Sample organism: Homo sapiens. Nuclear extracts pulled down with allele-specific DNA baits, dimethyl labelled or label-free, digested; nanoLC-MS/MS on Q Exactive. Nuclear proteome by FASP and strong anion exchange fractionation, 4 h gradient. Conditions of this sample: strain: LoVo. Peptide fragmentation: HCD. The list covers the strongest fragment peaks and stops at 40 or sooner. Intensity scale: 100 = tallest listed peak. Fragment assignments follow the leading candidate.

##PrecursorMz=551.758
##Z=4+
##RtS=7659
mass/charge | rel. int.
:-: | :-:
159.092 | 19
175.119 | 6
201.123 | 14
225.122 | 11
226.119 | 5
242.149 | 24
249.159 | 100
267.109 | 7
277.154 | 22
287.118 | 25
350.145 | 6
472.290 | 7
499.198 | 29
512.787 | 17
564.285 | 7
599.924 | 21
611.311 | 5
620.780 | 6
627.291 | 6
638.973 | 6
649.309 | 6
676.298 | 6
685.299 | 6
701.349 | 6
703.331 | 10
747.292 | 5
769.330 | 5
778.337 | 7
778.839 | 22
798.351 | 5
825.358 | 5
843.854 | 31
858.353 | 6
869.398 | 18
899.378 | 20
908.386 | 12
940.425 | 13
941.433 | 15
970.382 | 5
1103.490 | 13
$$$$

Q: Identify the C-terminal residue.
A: Methionine, written M.

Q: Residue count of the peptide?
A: It has 18 residues.

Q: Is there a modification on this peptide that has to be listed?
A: Nope.

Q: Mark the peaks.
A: 287.118 = y2 | 499.198 = y4 | 627.291 = y5 | 798.351 = y7 | 869.398 = y8 | 940.425 = y9 | 1103.490 = y10 | 620.780 = y11²⁺ | 685.299 = y12²⁺ | 778.337 = y13²⁺ | 843.854 = y14²⁺ | 277.154 = b2 | 676.298 = y12-H2O²⁺ | 769.330 = y13-H2O²⁺ | 899.378 = y15-NH3²⁺ | 249.159 = a2 | 242.149 = internal-LQ | 267.109 = internal-EH | 350.145 = internal-PDH | 159.092 = W immonium | 941.433 = y9 iso1

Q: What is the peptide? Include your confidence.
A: LYLQMWEHYAAGNKPDHM
Probability: 99%

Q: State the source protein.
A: UDP-N-acetylglucosamine--peptide N-acetylglucosaminyltransferase 110 kDa subunit (OGT, O15294), residues 1019 to 1036.

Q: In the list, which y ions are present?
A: y2, y4, y5, y7, y8, y9, y10, y11, y12, y13 and y14.

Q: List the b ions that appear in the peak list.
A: b2.